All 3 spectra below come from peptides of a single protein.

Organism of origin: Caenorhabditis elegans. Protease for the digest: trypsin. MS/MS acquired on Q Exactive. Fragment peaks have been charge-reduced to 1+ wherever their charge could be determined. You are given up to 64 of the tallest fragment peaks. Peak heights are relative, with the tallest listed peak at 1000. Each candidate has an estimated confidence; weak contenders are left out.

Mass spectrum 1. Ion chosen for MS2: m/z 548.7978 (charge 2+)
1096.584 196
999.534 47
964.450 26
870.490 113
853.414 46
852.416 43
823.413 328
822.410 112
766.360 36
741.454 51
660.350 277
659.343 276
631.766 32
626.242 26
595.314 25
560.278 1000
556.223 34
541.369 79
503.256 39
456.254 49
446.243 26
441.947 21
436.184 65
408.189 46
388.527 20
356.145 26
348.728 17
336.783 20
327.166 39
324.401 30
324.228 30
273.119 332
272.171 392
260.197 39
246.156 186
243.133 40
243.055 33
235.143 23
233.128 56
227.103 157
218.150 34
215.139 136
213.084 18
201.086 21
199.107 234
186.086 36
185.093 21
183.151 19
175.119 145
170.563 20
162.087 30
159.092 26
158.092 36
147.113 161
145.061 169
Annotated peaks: y1 +K = 147.113; y2 +A = 218.150; y5 +PLL = 541.369; y7 +AE = 741.454; y8 +E = 870.490; y9 +E = 999.534; b2 +PE = 227.103; b3 +E = 356.145; b5 +AE = 556.223; b7 +PL = 766.360; a2 = 199.107; parent = 1096.584
Best hit: PEEAEPLLAK (confident)

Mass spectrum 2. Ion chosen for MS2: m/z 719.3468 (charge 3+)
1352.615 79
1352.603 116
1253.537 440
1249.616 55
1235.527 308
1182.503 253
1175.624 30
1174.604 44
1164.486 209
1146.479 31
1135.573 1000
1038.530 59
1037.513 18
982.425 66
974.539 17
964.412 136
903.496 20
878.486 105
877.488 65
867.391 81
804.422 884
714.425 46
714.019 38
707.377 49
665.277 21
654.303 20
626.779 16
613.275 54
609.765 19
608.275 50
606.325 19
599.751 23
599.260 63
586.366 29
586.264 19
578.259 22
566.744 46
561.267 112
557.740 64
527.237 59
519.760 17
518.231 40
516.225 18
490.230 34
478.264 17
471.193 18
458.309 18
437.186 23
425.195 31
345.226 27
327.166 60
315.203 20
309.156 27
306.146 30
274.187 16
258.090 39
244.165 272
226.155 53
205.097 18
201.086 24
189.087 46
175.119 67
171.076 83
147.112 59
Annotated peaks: y1 +K = 147.112; y2 +P = 244.165; y3 +A = 315.203; y4 +Y = 478.264; y5 +Q = 606.325; y6 +T = 707.377; y7 +P = 804.422; y8 +V = 903.496; y9 +A = 974.539; y11 +AE = 1174.604; b7 = 867.391; b8 +N[Deamidated] = 982.425; b9(2+) +A = 527.237; b10 +E = 1182.503; b11 +A = 1253.537; b12 +V = 1352.603; y2-18 = 226.155; b7-18(2+) = 425.195; b8-18 = 964.412; b9-18(2+) = 518.231; b10-18 = 1164.486; b11-18 = 1235.527; a2 = 189.087; AE internal = 201.086; PTQ-18 internal = 309.156; PTQ internal = 327.166; PTQY internal = 490.230; PTQYA internal = 561.267
Best hit: ESDELRHN[Deamidated]AEAVPTQYAPK (fairly confident)

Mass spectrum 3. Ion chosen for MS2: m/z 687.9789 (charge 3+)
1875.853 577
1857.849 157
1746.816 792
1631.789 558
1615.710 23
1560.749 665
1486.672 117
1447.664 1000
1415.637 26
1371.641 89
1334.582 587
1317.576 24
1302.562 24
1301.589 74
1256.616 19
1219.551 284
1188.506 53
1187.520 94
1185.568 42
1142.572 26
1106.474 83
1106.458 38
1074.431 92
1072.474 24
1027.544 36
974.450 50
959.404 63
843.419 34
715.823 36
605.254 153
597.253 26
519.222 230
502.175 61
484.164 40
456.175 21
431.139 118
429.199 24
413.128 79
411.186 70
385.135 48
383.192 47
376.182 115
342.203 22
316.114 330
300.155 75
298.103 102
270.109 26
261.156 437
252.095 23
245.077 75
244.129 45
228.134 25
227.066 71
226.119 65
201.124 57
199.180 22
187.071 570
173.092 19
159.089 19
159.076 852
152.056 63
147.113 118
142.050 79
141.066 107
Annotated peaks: y1 +K = 147.113; y2 +N = 261.156; y3 +D = 376.182; y6 +GGD = 605.254; y10 = 1106.474; y11 +I = 1219.551; y12 +D = 1334.582; y13 +L = 1447.664; y14 +L = 1560.749; y15 +A = 1631.789; y16 +D = 1746.816; y17 +E = 1875.853; b2 +N[Deamidated]A = 187.071; b3 +E = 316.114; b4 +D = 431.139; b5 +A = 502.175; y2-17 = 244.129; y13-17(2+) = 715.823; y17-18 = 1857.849; b3-18 = 298.103; b4-18 = 413.128; b5-18 = 484.164; b6-18 = 597.253; a2 = 159.076; ED-18 internal = 227.066; ED internal = 245.077; DAL internal = 300.155; LLD internal = 342.203; EDAL internal = 429.199
Best hit: N[Deamidated]AEDALLDITREDGGDDNK (fairly confident)

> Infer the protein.
Nuclear anchorage protein 1 (anc-1, Q9N4M4).